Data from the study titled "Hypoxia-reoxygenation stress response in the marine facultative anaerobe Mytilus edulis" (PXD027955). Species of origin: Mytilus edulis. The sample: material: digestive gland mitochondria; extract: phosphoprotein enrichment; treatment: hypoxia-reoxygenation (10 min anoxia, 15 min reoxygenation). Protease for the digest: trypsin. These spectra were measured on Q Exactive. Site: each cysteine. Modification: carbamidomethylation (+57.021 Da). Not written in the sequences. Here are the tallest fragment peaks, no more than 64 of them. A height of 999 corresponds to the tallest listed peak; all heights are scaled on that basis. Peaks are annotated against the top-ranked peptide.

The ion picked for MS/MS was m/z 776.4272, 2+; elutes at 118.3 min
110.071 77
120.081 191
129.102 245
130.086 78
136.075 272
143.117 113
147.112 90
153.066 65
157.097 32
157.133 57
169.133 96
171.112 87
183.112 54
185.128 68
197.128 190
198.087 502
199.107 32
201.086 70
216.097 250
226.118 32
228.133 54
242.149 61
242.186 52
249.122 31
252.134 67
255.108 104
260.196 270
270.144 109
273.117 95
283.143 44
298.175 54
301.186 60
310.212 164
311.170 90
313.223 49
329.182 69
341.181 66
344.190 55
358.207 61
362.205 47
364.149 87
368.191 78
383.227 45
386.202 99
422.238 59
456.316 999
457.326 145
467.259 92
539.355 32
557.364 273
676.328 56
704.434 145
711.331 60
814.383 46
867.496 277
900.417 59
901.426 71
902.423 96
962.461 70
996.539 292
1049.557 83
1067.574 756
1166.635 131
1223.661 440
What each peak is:
147.112 y1+
260.196 y2+
456.316 y4+
557.364 y5+
704.434 y6+
867.496 y7+
996.539 y8+
1067.574 y9+
1166.635 y10+
1223.661 y11+
216.097 b3+
329.182 b4+
386.202 b5+
129.102 y1-H2O+
130.086 y1-NH3+
242.186 y2-H2O+
539.355 y5-H2O+
1049.557 y9-H2O+
198.087 b3-H2O+
311.170 b4-H2O+
368.191 b5-H2O+
467.259 b6-H2O+
301.186 a4+
358.207 a5+
143.117 internal-LG-CO
157.097 internal-GV
157.133 internal-AL-CO
169.133 internal-PV-CO
171.112 internal-LG
185.128 internal-AL
197.128 internal-PV
199.107 internal-TP
201.086 internal-AE
228.133 internal-GVA
242.149 internal-ALG
249.122 internal-FT
298.175 internal-TPV
310.212 internal-PVL
364.149 internal-AEY
120.081 imm. F
136.075 imm. Y
Interpretation: GSALGVAEYFTPVLK
Reliability: almost certain, 99%
Formula: C73H114N16O21; Monoisotopic mass: 1550.8344 Da; Precursor mass error: +3.5 ppm; Matched intensity: 82%; Bond coverage: 11 of 14; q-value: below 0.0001; Source protein: Ubiquitin-like-conjugating enzyme ATG3 (MEDL_6550, A0A8S3Q4G9); Species: Mytilus edulis; Observed mass: 1550.840 Da; Order not shown by the fragments: G1-A3, P12-V13